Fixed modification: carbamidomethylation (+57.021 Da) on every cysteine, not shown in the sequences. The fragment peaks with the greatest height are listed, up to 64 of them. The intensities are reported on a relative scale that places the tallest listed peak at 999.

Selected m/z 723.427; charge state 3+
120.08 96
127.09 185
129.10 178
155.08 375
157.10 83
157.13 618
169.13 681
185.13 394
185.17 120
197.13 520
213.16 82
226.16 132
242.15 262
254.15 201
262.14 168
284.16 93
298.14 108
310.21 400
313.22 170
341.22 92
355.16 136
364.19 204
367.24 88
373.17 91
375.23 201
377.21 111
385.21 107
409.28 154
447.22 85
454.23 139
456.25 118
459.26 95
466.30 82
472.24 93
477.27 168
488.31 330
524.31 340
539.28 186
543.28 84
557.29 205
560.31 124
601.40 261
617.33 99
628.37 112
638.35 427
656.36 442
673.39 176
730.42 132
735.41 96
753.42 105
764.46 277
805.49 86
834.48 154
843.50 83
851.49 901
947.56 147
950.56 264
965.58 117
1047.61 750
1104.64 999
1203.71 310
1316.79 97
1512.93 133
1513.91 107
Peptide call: ALGVDTVPVLVGPVSYLLLS[Formyl]K
Match confidence: 0.90
Modifications: formylation on S20 | Elemental formula: C102H170N22O29 | Measured neutral mass: 2167.259 Da | Order not fixed by the main ion series: A1-L2, S20-K21
What each peak is:
* 1104.64 = y10
* 851.49 = y7
* 1047.61 = y9
* 169.13 = internal VP-CO
* 157.13 = a2
* 197.13 = internal VP
* 656.36 = b7
* 638.35 = b7-H2O
* 310.21 = internal PVL
* 185.13 = b2
* 155.08 = internal GP
* 524.31 = y9(2+)
* 488.31 = y4
* 1203.71 = y11
* 764.46 = y6
* 950.56 = y8
* 242.15 = b3
* 601.40 = y5
* 557.29 = b6
* 364.19 = internal SYL
* 375.23 = y3
* 254.15 = internal VGP
* 127.09 = internal GP-CO
* 129.10 = y1-H2O
* 673.39 = internal PVSYLL
* 313.22 = a4
* 262.14 = y2
* 477.27 = internal SYLL
* 834.48 = b9-H2O
* 409.28 = internal VPVL
* 947.56 = b10-H2O
* 560.31 = internal PVSYL
* 185.17 = internal VL-CO
* 456.25 = b5
* 965.58 = b10
* 628.37 = a7
* 385.21 = internal LGVD
* 753.42 = b8
* 1316.79 = y12
* 735.41 = b8-H2O
* 284.16 = internal PVS
* 341.22 = b4
* 373.17 = internal GVDT
* 367.24 = internal LVGP
* 447.22 = internal PVSY
* 157.10 = internal GV
* 213.16 = internal VL
* 466.30 = internal PVLVG

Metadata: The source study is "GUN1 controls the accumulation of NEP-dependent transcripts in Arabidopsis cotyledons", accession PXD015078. The specimen is from Arabidopsis thaliana. Proteins were digested with trypsin. MS instrument: Q Exactive.